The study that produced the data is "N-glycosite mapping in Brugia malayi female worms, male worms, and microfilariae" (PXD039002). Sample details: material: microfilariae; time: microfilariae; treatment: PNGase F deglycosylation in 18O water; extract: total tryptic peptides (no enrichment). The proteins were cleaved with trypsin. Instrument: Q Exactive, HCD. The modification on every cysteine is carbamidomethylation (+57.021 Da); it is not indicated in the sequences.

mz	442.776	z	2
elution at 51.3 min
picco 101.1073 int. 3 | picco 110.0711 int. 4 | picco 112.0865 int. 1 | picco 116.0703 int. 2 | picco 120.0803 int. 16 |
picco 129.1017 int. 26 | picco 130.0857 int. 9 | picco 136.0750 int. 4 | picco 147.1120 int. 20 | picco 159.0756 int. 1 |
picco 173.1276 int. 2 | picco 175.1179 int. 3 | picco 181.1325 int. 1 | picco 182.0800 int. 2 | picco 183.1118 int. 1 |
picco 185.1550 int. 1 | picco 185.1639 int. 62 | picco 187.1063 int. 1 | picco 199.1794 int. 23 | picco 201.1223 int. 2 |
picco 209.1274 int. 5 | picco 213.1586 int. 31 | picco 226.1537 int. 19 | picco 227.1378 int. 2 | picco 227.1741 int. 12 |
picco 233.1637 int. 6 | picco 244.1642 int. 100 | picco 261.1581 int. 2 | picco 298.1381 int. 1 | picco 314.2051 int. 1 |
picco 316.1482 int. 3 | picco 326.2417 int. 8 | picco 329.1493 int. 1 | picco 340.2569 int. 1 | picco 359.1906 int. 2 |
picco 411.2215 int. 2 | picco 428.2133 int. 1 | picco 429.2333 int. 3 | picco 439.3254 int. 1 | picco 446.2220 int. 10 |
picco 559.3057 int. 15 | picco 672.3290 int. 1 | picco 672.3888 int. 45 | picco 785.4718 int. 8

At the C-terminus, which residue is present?
Lysine (K)

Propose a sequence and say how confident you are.
VLLISDPK
Probability: 0.99

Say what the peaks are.
244.1642 → y2
185.1639 → a2
672.3888 → y6
213.1586 → b2
129.1017 → y1-H2O
199.1794 → internal LL-CO
147.1120 → y1
226.1537 → y2-H2O
559.3057 → y5
227.1741 → internal LL
446.2220 → y4
130.0857 → y1-NH3
326.2417 → b3
785.4718 → y7
429.2333 → internal LISD
316.1482 → internal ISD
101.1073 → immonium K
359.1906 → y3
201.1223 → internal IS
227.1378 → y2-NH3
173.1276 → internal IS-CO
298.1381 → internal ISD-H2O
183.1118 → internal IS-H2O
314.2051 → internal LIS
340.2569 → internal LLI
428.2133 → y4-H2O
439.3254 → b4

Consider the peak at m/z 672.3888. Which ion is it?
The ion y6 accounts for m/z 672.3888: the last 6 residues (LISDPK), charge 1+.

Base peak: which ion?
m/z 244.1642 is identified as y2, representing the last 2 residues (PK), charge 1+.

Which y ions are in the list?
y1, y2, y3, y4, y5, y6 and y7.

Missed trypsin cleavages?
Zero missed sites.